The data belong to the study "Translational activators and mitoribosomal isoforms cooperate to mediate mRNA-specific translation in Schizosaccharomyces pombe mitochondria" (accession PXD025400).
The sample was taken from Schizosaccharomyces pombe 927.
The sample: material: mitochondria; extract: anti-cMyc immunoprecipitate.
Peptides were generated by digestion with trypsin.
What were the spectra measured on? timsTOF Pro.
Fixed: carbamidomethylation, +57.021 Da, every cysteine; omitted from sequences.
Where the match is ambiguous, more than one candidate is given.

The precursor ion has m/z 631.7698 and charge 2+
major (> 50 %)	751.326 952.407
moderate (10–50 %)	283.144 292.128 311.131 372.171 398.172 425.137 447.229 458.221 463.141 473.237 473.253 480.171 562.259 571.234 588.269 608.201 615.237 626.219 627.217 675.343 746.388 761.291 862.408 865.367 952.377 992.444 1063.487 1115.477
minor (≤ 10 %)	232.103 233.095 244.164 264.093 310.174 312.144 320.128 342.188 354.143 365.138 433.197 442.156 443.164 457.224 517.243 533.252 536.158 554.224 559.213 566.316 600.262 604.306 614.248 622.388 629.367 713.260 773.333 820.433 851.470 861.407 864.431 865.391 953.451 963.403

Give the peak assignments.
283.144 [a2+] | 310.174 [y2+] | 398.172 [b3+] | 433.197 [y6++] | 473.237 [y3+] | 480.171 [internal SNYD] | 571.234 [y4-NH3+] | 588.269 [y4+] | 751.326 [y5+] | 865.367 [y6+] | 952.407 [y7+] | 1115.477 [y8+]

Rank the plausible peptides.
#1 FYSNYDYYK	secure

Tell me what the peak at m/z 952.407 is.
The signal at m/z 952.407 corresponds to y7+, namely the last 7 residues (SNYDYYK), charge 1+.

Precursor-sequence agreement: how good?
Calculation gives m/z 631.7719, hence an error of -3.3 ppm.

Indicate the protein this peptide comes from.
Acetyl-CoA hydrolase (ach1, Q9UUJ9), residues 334 to 342.

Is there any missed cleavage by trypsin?
It has none.